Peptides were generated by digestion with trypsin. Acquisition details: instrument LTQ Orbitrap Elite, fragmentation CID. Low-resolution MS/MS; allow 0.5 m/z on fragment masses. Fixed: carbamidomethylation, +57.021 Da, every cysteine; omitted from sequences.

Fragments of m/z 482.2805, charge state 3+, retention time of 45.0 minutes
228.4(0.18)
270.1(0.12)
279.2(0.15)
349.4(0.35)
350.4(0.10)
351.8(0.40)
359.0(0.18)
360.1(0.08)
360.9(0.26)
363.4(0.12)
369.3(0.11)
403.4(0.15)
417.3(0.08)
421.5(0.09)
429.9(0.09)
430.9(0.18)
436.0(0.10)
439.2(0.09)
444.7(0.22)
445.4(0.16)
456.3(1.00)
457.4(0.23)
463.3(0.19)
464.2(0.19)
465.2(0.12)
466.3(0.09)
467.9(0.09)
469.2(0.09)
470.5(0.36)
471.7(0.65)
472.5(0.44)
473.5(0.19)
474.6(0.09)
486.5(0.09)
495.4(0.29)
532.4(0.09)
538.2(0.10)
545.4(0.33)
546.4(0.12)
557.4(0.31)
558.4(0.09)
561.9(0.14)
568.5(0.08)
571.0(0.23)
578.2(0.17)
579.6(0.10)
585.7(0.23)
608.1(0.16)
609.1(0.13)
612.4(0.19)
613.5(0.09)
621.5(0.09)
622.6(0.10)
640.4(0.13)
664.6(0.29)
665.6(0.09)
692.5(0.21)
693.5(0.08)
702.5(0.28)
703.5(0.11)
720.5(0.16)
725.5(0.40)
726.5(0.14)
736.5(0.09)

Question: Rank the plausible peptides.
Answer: VLREGGIYTPALR
Est. probability: 0.99
Lower-ranked matches: nothing close

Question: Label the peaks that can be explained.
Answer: 456.3 y4 | 557.4 y5 | 720.5 y6 | 360.9 y6^2 | 417.3 y7^2 | 369.3 b3 | 612.4 b6 | 725.5 b7 | 363.4 b7^2 | 495.4 b9^2 | 579.6 b11^2 | 457.4 y4 isotope | 558.4 y5 isotope | 613.5 b6 isotope | 726.5 b7 isotope

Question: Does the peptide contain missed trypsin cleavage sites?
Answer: Missed cleavages: 1; C-terminal to R3.